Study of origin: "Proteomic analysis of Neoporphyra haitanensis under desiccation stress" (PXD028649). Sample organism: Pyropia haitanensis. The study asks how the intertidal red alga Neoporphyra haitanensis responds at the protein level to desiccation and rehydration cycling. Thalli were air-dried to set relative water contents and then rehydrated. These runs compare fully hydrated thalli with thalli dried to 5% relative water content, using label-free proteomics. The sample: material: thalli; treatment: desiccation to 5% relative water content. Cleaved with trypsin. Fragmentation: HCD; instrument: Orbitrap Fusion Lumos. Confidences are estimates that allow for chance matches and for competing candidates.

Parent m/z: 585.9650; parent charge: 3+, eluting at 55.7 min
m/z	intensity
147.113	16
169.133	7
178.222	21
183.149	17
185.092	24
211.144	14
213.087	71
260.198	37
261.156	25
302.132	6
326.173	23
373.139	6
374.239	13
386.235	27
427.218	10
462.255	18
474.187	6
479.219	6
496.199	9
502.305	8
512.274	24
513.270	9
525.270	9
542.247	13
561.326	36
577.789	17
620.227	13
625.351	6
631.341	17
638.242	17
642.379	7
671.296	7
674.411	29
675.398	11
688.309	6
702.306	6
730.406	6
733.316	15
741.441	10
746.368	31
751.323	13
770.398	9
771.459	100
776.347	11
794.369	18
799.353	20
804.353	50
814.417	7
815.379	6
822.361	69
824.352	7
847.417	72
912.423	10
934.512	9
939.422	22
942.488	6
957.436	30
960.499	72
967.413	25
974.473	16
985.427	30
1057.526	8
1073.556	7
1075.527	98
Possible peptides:
* ESGGLGDLAYPLVSDLK and a sodium ion in place of a proton (+21.982 Da), position not fixed by the fragments (confidence 90%)
Peak identities:
| m/z | ion |
|---|---|
| 147.113 | y1 |
| 260.198 | y2 |
| 386.235 | y7(2+) |
| 462.255 | y4 |
| 512.274 | int. PLVSD |
| 561.326 | y5 |
| 620.227 | b7-18 |
| 638.242 | b7 |
| 674.411 | y6 |
| 733.316 | b8-18 |
| 751.323 | b8 |
| 770.398 | y15(2+) |
| 771.459 | y7 |
| 794.369 | a9 |
| 804.353 | b9-18 |
| 822.361 | b9 |
| 934.512 | y8 |
| 957.436 | a10 |
| 967.413 | b10-18 |
| 985.427 | b10 |